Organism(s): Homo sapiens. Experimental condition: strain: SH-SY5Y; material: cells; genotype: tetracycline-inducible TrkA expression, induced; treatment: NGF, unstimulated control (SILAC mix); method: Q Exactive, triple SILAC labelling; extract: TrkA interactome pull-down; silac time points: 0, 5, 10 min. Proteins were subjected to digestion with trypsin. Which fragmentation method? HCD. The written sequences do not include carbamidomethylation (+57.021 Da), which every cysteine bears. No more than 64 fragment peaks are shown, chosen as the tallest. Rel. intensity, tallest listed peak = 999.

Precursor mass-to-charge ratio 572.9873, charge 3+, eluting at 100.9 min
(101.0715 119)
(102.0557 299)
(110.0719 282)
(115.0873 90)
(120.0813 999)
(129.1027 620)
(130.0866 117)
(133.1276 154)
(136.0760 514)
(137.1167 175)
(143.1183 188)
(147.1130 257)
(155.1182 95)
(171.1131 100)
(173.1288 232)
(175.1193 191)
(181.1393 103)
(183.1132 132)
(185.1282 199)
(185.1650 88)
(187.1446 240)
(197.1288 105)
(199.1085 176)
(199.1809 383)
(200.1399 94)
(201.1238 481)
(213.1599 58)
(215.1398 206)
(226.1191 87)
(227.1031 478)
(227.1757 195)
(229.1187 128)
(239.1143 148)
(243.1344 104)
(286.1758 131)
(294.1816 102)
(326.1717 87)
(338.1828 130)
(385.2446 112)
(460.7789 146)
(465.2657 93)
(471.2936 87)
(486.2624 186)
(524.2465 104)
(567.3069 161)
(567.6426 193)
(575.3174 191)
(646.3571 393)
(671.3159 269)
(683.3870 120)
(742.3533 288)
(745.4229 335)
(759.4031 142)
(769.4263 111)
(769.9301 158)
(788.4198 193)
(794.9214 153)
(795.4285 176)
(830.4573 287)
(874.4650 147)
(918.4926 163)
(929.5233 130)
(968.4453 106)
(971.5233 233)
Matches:
1) KAASITSEVFNKFFK: 0.99
PTMs: none
Elemental formula: C81H125N19O22
Monoisotopic mass: 1715.9247 Da
Mass error: +9.0 ppm
Matched intensity: 34%
From protein: FACT complex subunit SPT16 (SUPT16H, Q9Y5B9)
Position in protein: 185-199
Protein's organism: Homo sapiens
Observed mass: 1715.940 Da
What each peak is: 102.0557 [Imm-E] | 120.0813 [Imm-F] | 129.1027 [y1-H2O] | 130.0866 [y1-NH3] | 147.1130 [y1] | 183.1132 [b2-NH3] | 200.1399 [b2] | 294.1816 [y2] | 465.2657 [y7++] | 471.2936 [b5] | 567.3069 [prec-NH3+++] | 567.6426 [prec-NH3+++ 13C] | 683.3870 [y5] | 759.4031 [y13++] | 788.4198 [b8] | 794.9214 [y14++] | 795.4285 [y14++ 13C] | 830.4573 [y6] | 929.5233 [y7]